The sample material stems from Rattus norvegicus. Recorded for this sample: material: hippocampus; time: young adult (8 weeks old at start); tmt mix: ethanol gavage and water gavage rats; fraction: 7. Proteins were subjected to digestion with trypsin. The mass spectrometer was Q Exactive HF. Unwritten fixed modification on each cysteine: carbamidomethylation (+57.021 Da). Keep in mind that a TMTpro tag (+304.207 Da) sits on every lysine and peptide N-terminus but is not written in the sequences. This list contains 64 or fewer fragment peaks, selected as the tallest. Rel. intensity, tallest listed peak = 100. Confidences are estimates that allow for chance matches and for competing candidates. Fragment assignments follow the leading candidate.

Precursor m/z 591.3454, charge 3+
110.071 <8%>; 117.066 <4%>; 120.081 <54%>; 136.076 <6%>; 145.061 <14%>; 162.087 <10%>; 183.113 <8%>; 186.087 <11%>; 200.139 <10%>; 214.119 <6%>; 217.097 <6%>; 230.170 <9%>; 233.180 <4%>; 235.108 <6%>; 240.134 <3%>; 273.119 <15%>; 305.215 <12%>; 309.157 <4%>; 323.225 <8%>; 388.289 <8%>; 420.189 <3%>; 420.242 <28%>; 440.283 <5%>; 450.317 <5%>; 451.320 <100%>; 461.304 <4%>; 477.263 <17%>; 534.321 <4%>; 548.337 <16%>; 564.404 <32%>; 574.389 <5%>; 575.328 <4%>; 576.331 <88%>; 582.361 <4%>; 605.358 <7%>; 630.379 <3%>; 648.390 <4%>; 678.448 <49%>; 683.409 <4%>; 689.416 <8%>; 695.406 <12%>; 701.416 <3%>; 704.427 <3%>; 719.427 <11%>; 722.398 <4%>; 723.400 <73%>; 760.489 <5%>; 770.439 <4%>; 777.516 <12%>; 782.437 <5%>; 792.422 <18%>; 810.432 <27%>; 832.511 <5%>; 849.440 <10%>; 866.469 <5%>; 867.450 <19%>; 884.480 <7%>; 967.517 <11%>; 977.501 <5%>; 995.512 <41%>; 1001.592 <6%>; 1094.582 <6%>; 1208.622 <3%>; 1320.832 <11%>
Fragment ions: int. SG-CO 117.066 | imm F 120.081 | int. SG 145.061 | int. GQ 186.087 | int. VN 214.119 | int. FS-H2O 217.097 | int. FS 235.108 | int. SGQ 273.119 | tag ion 305.215 | int. FSGQ 420.189 | b1 420.242 | y1 451.320 | b2 477.263 | a3 548.337 | y2 564.404 | b3 576.331 | y9 2+ 648.390 | y3 678.448 | a4 695.406 | b4 723.400 | y4-NH3 760.489 | y4 777.516 | a5 782.437 | b5-H2O 792.422 | b5 810.432 | b6-H2O 849.440 | b6 867.450 | a7 967.517 | b7-H2O 977.501 | b7 995.512 | b8 1094.582 | b9 1208.622
Leading candidate: N(+0.98)GVFSGQVNIK
Chance of being right: 99%
Molecular formula: C67[13C]14H132N16[15N]4O23
Precursor mass error: +1.0 ppm
Backbone bonds with an ion: 10 of 10
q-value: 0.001
Precursor neutral mass: 1771.014 Da